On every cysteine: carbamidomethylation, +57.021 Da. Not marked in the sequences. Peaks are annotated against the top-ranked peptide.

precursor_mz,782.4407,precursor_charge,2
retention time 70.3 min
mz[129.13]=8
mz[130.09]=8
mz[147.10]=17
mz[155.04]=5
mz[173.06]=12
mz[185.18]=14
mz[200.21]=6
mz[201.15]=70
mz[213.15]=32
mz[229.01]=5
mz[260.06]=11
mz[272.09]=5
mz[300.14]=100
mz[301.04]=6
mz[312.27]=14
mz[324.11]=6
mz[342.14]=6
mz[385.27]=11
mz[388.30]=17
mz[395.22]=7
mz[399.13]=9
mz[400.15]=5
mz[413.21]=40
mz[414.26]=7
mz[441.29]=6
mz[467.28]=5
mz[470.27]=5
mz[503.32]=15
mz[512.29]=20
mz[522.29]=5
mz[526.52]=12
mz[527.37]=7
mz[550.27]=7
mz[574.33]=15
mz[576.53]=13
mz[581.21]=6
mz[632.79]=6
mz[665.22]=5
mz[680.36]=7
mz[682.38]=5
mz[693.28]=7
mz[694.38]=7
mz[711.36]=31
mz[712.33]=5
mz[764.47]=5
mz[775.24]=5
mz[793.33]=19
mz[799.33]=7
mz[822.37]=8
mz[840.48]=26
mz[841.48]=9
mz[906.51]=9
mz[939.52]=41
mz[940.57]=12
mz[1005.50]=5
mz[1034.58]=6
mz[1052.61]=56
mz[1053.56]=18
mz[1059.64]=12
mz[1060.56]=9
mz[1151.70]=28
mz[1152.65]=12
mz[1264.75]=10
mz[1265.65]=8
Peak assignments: y1 +K 147.10, y4 +GAL 388.30, y5 +D 503.32, y6 +A 574.33, y7 +H 711.36, y8 +E 840.48, y9 +V 939.52, y9++ 470.27, y10 +L 1052.61, y11 +V 1151.70, y11++ 576.53, y12 +L 1264.75, y12++ 632.79, y13++ +V 682.38, b2 +AE 201.15, b3 +V 300.14, b4 +L 413.21, b5 +V 512.29, y1-H2O 129.13, y8-H2O 822.37, y10-H2O 1034.58, b4-H2O 395.22, a2 173.06, a3 272.09, a4 385.27, b4 isotope 414.26, y7 isotope 712.33, y8 isotope 841.48, y9 isotope 940.57, y10 isotope 1053.56, y11 isotope 1152.65, y12 isotope 1265.65
Proposed peptides:
- AEVLVLVEHADGALK [0.99]
Calculated monoisotopic mass: 1562.8668 Da | Mass error: +0.0 ppm | Explained intensity: 70% | Cleavages seen: 11 of 14 | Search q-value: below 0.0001 | Measured neutral mass: 1562.867 Da

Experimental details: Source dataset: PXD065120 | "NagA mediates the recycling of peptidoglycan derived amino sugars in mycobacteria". Species sampled: Mycolicibacterium smegmatis. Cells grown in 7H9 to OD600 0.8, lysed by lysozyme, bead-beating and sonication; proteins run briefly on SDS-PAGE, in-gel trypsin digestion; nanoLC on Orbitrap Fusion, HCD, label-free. Sample details: material: whole cells; medium: Middlebrook 7H9; time: mid-exponential phase (OD600 0.8); genotype: nagA deletion mutant. The protease used was trypsin. The mass spectrometer was Orbitrap Fusion. MS2 resolution: low (0.5 m/z tolerance).